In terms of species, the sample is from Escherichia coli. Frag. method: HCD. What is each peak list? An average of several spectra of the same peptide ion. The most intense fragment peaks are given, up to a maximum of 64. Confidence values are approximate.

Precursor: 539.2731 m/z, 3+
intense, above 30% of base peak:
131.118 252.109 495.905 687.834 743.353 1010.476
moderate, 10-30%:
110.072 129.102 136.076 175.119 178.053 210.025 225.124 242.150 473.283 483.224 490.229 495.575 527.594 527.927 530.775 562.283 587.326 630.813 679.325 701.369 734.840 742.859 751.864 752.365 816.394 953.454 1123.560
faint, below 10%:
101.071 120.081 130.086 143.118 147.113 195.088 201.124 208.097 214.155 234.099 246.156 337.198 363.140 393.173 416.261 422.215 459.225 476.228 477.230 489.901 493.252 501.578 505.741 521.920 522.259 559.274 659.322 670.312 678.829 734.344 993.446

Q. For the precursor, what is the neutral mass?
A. (m/z − 1.00728) × 3 = 1614.797 Da.

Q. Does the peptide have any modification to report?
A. No, there is none to report.

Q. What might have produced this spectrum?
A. IQGGHLGHDNNGGIAR [0.99]

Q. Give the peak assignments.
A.
- 175.119: y1 +R
- 246.156: y2 +A
- 416.261: y4 +GI
- 473.283: y5 +G
- 587.326: y6 +N
- 701.369: y7 +N
- 816.394: y8 +D
- 953.454: y9 +H
- 477.230: y9 2+
- 1010.476: y10 +G
- 505.741: y10 2+
- 1123.560: y11 +L
- 562.283: y11 2+
- 630.813: y12 2+ +H
- 659.322: y13 2+ +G
- 687.834: y14 2+ +G
- 751.864: y15 2+ +Q
- 501.578: y15 3+
- 242.150: b2 +IQ
- 493.252: b5 +GGH
- 993.446: y10-NH3
- 678.829: y14-H2O 2+
- 679.325: y14-NH3 2+
- 742.859: y15-H2O 2+
- 743.353: y15-NH3 2+
- 225.124: b2-NH3
- 476.228: b5-NH3
- 214.155: a2
- 195.088: internal GH
- 252.109: internal GGH
- 101.071: imm. Q
- 110.072: imm. H
- 752.365: y15 2+ iso1